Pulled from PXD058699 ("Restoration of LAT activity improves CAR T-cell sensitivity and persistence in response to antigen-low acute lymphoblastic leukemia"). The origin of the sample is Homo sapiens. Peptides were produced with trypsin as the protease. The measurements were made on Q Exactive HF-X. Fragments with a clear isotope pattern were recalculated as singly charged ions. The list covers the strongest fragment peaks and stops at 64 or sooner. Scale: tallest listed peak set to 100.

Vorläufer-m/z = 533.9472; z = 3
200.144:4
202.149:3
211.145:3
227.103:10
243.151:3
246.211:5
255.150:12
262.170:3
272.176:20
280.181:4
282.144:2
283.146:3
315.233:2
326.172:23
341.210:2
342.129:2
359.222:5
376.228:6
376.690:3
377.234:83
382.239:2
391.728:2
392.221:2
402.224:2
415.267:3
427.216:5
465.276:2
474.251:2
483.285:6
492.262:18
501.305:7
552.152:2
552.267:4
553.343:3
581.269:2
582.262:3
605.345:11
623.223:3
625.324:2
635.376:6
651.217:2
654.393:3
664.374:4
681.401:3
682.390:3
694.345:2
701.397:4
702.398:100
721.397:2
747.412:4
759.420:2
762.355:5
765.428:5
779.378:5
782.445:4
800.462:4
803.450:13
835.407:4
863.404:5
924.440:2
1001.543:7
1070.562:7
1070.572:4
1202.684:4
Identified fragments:
702.40  y6
377.23  y3
326.17  internal-PID
272.18  a2
492.26  y4
803.45  y7
605.35  y5
227.10  internal-PE
1001.54  y9
1070.56  y10-H3PO4
427.22  internal-TPID
779.38  b6-H2O
246.21  internal-LK(+4)
359.22  y3-H2O
280.18  y2
552.27  internal-PIDPE
800.46  b7-H3PO4
1202.68  y11-H3PO4
211.15  internal-PI
415.27  b3-NH3
262.17  y2-H2O
582.26  b4-NH3
342.13  internal-DPE
402.22  y7++
474.25  y4-H2O
625.32  internal-PTTPID
Sequence: WLK(+4)S(ph)PTTPIDPEK(+4) (0.99)
Elemental formula: C70H103[2H]8N16O24P
Monoisotopic mass: 1598.8197 Da
Mass error: +0.1 ppm
Matched intensity: 72%
Bond coverage: 7 of 12
Protein: Calmodulin-regulated spectrin-associated protein 2 (CAMSAP2, Q08AD1)
Residues: 859-871
Neutral mass: 1598.820 Da
Residues the ladder does not order: W1-S4, P5-T6, E12-K13